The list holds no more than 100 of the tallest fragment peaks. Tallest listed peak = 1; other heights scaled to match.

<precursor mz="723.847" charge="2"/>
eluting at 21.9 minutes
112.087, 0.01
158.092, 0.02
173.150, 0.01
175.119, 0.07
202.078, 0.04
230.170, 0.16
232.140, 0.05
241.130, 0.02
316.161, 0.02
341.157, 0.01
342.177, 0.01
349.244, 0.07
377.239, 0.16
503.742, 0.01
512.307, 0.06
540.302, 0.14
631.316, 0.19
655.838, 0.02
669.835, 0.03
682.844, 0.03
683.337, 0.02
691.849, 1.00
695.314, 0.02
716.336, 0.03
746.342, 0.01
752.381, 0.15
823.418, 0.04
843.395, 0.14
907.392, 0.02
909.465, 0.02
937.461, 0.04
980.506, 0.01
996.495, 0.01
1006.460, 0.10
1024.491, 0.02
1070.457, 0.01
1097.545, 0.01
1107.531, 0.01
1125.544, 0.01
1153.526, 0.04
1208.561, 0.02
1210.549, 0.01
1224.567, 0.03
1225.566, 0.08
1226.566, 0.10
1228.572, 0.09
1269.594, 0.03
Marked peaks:
* 112.087 = imm. R-NH3
* 158.092 = y1-NH3
* 175.119 = y1
* 230.170 = cleaved tag
* 349.244 = a1
* 377.239 = b1
* 512.307 = a2
* 540.302 = b2
* 631.316 = y6-CH4SO
* 691.849 = p-CH4SO(2+)
* 695.314 = y6
* 746.342 = y7-CH4SO
* 752.381 = b4
* 823.418 = b5
* 843.395 = y8-CH4SO
* 907.392 = y8
* 909.465 = a6
* 937.461 = b6
* 996.495 = a7
* 1006.460 = y9-CH4SO
* 1024.491 = b7
* 1070.457 = y9
* 1097.545 = a8
* 1107.531 = b8-H2O
* 1125.544 = b8
Shortlist:
1. [TMT6plex]-FYPDANSTM[Oxidation]R	99%
PTMs: a TMT 6/10/11-plex tag on the N-terminus and oxidation on M9; Explained intensity: 78%; Cleavages seen: 8 of 9; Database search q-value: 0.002; Observed mass: 1445.679 Da

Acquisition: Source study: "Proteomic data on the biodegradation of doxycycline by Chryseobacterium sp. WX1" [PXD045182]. The sample comes from Chryseobacterium sp. P567. Experimental condition: strain: WX1; material: cells; time: 24 h; medium: doxycycline degradation medium. Digestion of the proteins employed trypsin. For these measurements the instrument was Orbitrap Exploris 480 and fragmentation was done by HCD.